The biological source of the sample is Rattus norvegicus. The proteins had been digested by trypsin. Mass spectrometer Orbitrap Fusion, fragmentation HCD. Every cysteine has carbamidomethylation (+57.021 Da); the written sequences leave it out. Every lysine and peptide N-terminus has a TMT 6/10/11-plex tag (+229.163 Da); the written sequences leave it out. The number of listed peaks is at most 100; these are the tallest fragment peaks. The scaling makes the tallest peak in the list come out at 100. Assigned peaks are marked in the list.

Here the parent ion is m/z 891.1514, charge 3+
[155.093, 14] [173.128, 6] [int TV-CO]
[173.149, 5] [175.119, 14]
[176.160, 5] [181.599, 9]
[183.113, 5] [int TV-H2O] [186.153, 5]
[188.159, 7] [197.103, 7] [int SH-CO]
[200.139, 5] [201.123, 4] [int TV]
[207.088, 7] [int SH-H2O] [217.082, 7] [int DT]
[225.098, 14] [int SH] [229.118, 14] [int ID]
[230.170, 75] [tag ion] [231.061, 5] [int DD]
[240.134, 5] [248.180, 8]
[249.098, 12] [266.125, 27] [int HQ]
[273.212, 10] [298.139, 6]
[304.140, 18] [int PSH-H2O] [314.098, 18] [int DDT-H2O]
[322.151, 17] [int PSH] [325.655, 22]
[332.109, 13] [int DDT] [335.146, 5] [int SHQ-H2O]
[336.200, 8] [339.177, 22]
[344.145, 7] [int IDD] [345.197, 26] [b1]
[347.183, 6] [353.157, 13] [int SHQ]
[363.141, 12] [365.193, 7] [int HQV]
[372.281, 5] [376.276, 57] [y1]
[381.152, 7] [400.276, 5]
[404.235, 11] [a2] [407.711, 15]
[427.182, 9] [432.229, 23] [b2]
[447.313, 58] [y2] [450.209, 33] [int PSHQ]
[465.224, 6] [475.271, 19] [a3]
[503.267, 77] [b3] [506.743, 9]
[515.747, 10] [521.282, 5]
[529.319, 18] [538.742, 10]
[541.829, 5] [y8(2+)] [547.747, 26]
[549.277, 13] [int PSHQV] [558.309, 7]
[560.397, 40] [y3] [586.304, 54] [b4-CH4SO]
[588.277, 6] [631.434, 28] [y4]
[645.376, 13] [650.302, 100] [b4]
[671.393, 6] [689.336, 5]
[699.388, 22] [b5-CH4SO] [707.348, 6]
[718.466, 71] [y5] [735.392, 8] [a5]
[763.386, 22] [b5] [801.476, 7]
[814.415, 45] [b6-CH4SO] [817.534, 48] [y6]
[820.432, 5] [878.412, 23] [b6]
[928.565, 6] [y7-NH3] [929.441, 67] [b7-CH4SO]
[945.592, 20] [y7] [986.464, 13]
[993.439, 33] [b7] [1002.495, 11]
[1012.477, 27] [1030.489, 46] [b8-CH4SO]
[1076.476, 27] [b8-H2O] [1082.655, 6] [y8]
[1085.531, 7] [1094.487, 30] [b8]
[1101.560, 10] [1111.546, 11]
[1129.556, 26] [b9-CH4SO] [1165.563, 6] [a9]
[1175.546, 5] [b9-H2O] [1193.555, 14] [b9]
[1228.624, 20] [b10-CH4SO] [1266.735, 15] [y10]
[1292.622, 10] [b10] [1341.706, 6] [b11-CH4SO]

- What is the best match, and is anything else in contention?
  1. DSAM[Oxidation]IDDTVVIPSHQVSALAK (prob. 0.99)

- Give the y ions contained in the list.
  y1, y2, y3, y4, y5, y6, y7, y8 and y10.

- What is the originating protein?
  Ankyrin 2 (Ank2, F1M5N3), residues 914 to 934.

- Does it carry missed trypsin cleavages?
  No site was missed.